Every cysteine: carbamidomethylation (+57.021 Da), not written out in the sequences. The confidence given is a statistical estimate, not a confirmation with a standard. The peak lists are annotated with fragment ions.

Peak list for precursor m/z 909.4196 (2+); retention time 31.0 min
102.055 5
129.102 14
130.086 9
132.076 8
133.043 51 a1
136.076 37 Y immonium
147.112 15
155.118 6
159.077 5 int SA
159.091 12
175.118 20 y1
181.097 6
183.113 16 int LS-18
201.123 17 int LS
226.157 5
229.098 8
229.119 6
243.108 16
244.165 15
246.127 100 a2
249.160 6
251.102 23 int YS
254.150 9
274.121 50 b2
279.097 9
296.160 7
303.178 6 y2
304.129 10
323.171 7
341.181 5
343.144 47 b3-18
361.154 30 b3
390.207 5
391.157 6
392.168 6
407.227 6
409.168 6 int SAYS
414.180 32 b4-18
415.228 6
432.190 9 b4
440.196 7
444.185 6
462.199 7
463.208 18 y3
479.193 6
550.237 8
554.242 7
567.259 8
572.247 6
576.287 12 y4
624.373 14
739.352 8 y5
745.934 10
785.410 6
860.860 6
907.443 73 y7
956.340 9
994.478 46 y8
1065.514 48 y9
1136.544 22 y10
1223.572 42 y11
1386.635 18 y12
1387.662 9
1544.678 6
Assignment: CLSAYSAASPAYICQR
Est. probability: 99%
Modified residues: only the fixed ones
Molecular formula: C77H120N22O25S2
Precursor error: +0.6 ppm
Matched intensity: 70%
Cleavages seen: 13 of 15
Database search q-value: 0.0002
Protein: Endonuclease domain-containing 1 protein (ENDD1, C0HBR4)
Neutral mass: 1816.825 Da

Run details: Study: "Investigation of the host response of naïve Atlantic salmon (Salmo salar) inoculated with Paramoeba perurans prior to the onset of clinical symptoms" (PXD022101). The origin of the sample is Salmo salar. Protein digestion was performed with trypsin. The fragmentation method was HCD, and the measurements were made on Q Exactive.